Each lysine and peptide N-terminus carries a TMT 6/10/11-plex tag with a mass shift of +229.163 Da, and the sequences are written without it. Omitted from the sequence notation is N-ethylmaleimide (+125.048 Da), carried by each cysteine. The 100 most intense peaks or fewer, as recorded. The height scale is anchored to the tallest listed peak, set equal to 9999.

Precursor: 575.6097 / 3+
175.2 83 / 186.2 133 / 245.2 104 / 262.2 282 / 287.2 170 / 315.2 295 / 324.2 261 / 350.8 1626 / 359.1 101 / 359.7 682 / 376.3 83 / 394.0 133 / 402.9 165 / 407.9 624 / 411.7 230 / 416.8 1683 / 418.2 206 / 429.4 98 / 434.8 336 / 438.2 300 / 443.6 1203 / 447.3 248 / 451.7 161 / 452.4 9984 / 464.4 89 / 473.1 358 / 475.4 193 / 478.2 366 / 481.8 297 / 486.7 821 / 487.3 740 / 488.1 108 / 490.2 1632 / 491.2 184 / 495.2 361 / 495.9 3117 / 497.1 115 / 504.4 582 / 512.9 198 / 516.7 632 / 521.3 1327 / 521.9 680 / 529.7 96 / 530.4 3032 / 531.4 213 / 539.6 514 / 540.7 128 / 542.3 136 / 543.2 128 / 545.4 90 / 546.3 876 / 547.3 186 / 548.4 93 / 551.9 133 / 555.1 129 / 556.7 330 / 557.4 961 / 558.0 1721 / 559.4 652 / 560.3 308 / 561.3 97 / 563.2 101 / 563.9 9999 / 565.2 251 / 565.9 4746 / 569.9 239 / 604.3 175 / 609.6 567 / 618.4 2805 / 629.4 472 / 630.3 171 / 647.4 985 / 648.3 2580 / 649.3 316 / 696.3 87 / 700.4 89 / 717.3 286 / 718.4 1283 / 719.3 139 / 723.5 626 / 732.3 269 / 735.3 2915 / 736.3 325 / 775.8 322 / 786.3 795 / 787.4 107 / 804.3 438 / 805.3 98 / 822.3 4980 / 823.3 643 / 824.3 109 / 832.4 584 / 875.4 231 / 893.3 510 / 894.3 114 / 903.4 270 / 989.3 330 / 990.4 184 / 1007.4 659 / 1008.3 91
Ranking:
1. SSAATANASSASCSR: very strong, 99%
Modifications: only the fixed ones | Precursor mass error: +4.3 ppm | Bond coverage: 10 of 14 | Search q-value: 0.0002 | Taxon: Mus musculus | Neutral mass: 1723.807 Da | Residues whose order the peaks leave open: S1-A4, A11-S12
Identified fragments:
mz,ion
262.2,y(2)
411.7,y(7)++
416.8,b(7)++
452.4,b(8)++
473.1,y(3)-NH3
486.7,b(9)-H2O++
490.2,y(3)
491.2,y(3) isotope
495.9,b(9)++
504.4,y(9)++
530.4,b(10)-H2O++
546.3,b(4)
547.3,b(4) isotope
565.9,b(11)-H2O++
618.4,b(12)++
629.4,b(5)-H2O
630.3,b(5)-H2O isotope
647.4,b(5)
648.3,y(5)
649.3,y(5) isotope
717.3,y(6)-H2O
718.4,b(6)
719.3,b(6) isotope
732.3,b(13)++
735.3,y(6)
736.3,y(6) isotope
775.8,b(14)++
822.3,y(7)
823.3,y(7) isotope
832.4,b(7)
893.3,y(8)
894.3,y(8) isotope
903.4,b(8)
1007.4,y(9)
1008.3,y(9) isotope

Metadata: In terms of species, the sample is from Mus musculus. The digesting enzyme was trypsin. Recorded with CID fragmentation (instrument: LTQ Orbitrap Velos). Fragment masses are of low resolution, good to about 0.5 m/z.